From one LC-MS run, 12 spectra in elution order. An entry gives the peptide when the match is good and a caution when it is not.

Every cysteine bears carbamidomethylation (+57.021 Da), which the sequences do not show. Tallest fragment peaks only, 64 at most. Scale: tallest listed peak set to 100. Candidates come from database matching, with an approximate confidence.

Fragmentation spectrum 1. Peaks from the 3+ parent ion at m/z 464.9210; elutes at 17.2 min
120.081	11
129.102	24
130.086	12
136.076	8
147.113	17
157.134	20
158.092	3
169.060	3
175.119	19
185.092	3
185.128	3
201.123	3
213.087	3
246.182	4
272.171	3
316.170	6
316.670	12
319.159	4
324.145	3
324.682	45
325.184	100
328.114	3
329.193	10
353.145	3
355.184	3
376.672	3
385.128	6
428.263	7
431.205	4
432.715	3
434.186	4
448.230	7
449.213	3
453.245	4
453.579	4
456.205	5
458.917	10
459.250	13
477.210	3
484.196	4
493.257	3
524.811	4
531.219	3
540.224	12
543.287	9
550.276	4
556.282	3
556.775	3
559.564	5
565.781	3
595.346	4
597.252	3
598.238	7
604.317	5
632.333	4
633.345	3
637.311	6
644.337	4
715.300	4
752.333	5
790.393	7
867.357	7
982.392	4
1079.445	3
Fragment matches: none
Top candidate: unidentified

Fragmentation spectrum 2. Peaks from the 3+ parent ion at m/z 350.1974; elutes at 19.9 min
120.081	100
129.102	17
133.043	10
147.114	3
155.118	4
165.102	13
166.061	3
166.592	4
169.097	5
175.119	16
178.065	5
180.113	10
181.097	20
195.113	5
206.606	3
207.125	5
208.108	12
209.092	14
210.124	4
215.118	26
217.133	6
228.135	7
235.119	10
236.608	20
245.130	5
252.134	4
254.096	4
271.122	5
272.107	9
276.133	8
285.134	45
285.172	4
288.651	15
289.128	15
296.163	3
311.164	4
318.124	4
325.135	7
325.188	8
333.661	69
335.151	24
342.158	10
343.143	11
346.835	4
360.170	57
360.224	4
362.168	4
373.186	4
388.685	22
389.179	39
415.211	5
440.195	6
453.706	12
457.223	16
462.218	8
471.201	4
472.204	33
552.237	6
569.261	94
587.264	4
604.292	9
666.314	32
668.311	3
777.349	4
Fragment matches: none
Top candidate: unidentified

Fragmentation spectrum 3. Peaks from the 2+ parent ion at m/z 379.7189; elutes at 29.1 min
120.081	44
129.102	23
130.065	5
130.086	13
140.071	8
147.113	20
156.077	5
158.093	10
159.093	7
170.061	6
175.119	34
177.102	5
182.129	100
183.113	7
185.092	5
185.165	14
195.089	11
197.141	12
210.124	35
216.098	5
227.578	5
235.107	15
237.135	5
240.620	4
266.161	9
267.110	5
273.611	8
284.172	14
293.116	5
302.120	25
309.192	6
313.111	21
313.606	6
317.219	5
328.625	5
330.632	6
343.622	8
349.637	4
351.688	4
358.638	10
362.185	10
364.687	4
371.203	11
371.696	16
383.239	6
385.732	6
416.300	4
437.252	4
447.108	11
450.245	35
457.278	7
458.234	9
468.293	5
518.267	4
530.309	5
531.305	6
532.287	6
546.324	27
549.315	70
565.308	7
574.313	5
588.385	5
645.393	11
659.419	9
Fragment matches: none
Top candidate: no confident match

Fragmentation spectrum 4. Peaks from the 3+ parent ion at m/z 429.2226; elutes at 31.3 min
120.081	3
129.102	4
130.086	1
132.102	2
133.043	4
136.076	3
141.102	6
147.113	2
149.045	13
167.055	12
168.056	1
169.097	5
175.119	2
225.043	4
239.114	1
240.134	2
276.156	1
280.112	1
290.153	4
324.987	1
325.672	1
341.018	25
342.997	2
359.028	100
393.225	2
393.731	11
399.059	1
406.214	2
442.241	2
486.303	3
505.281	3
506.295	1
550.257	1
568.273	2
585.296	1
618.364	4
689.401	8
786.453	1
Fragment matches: none
Top candidate: unidentified
Part of the spectrum fits: APAIVCVK [z=2] - y1 = 147.113, b2 = 169.097, b3 = 240.134, y3 = 406.214, y4 = 505.281, y5 = 618.364, y6 = 689.401, y7 = 786.453

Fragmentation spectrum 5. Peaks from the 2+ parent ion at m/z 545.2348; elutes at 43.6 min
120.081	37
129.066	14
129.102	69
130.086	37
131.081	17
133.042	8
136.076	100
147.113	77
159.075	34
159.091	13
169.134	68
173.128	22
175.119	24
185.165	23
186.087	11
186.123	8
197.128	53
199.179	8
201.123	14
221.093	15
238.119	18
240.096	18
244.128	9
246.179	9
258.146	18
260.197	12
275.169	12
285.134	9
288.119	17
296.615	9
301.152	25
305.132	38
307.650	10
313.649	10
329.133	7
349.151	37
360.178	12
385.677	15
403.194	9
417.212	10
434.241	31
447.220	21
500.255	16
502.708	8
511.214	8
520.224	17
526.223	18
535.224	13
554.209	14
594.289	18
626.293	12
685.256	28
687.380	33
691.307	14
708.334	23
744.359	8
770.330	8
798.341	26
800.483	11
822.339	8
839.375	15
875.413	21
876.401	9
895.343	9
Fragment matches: none
Top candidate: no confident match

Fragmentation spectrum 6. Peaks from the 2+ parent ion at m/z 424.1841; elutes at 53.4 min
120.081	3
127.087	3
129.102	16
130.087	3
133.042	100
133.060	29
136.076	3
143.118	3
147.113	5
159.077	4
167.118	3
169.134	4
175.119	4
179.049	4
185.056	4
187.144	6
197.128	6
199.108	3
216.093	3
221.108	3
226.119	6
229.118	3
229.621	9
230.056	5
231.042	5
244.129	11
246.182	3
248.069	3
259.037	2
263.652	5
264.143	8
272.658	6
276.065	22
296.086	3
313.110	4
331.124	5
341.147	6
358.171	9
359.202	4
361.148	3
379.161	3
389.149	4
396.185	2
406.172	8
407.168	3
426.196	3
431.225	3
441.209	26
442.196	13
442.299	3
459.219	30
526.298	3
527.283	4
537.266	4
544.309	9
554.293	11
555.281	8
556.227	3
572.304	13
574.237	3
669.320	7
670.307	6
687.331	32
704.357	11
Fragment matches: none
Top candidate: not identified

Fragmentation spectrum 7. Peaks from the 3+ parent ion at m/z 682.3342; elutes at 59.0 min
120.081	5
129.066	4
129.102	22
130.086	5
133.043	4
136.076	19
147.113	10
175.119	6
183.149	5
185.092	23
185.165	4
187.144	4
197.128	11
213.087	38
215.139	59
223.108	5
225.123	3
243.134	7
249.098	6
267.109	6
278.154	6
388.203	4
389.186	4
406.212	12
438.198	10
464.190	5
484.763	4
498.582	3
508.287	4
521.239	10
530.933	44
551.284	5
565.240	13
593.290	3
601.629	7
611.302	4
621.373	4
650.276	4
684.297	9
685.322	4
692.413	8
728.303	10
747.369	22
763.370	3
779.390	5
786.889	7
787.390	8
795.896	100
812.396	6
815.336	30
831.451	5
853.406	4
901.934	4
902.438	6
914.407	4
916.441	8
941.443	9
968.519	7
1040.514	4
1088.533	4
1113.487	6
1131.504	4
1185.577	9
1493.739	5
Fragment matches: none
Top candidate: no peptide assigned

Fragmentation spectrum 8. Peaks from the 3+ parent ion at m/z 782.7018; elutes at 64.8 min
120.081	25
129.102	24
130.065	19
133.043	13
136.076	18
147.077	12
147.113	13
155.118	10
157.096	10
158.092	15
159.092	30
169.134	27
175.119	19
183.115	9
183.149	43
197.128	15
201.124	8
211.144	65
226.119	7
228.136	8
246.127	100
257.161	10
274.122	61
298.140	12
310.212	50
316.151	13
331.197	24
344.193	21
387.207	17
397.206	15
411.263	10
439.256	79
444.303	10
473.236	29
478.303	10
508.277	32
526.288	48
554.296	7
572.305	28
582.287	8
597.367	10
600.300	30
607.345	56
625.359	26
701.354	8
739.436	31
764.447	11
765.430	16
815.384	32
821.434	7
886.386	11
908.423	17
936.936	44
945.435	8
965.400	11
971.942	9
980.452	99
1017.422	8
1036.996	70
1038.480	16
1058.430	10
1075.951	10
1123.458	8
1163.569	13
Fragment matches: a1 = 133.043, Imm-Y = 136.076, y1-NH3 = 158.092, Imm-W = 159.092, y1 = 175.119, a2 = 246.127, b2 = 274.122, b3 = 387.207, y3 = 444.303, y15++ = 815.384, y16++ = 908.423, y17++ = 936.936, y18-NH3++ = 971.942, y18++ = 980.452, y19++ = 1036.996
Top candidate: CLISGWGNTSGSGSYYPDRLR (prob. 90%)
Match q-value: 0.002

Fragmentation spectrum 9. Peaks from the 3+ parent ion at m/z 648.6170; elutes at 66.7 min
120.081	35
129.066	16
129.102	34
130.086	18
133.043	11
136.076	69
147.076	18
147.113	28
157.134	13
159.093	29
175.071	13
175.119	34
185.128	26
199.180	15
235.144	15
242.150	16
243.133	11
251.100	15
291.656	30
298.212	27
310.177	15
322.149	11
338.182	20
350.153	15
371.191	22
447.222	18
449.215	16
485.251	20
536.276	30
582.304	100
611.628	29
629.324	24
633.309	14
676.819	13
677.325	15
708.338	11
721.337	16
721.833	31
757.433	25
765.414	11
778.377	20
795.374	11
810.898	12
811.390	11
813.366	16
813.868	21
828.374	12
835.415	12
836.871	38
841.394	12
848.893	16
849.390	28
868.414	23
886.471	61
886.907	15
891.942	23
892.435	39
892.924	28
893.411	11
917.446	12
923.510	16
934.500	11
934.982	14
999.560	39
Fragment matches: none
Top candidate: no confident match

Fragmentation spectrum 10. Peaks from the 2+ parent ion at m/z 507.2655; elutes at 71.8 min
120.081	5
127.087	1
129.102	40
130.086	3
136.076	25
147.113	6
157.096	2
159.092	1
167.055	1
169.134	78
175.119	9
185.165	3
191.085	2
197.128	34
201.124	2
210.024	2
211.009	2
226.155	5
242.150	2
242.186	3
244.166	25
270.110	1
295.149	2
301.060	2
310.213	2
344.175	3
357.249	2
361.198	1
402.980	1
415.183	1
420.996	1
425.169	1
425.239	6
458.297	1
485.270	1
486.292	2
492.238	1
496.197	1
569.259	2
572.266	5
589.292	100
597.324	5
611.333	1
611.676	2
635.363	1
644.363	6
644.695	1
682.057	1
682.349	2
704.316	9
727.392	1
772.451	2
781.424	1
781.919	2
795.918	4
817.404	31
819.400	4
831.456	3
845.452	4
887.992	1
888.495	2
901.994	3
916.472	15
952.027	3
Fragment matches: none
Top candidate: none found

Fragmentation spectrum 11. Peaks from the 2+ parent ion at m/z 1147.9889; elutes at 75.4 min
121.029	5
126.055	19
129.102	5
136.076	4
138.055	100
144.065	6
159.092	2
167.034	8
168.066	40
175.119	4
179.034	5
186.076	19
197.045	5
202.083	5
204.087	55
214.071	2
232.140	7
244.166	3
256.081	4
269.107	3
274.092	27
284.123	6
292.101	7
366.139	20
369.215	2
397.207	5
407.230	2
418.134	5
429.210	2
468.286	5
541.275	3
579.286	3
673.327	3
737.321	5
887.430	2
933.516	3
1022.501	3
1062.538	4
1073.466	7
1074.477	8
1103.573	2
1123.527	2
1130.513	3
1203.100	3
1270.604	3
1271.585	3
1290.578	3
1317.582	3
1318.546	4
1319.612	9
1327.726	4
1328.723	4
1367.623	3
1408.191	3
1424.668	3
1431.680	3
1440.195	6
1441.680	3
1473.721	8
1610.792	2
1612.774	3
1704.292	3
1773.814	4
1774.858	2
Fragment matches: none
Top candidate: no reliable match

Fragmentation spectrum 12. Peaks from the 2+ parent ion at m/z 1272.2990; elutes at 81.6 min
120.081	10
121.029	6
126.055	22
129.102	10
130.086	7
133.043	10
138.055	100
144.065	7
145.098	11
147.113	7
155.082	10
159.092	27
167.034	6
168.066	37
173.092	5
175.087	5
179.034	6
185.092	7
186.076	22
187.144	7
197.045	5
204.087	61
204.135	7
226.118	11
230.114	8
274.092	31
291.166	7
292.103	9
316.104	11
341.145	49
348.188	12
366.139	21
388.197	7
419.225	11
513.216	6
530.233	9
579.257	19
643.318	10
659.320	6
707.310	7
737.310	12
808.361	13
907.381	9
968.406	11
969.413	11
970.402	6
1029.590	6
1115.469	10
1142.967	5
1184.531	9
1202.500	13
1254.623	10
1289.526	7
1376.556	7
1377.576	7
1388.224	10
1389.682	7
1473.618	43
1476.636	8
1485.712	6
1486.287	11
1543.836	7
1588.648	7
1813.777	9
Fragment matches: none
Top candidate: no reliable match

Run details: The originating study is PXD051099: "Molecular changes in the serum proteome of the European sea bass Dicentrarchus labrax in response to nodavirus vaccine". Species: Dicentrarchus labrax. Sample conditions: material: blood serum. Peptides were generated by digestion with trypsin. Recorded on Orbitrap Exploris 480.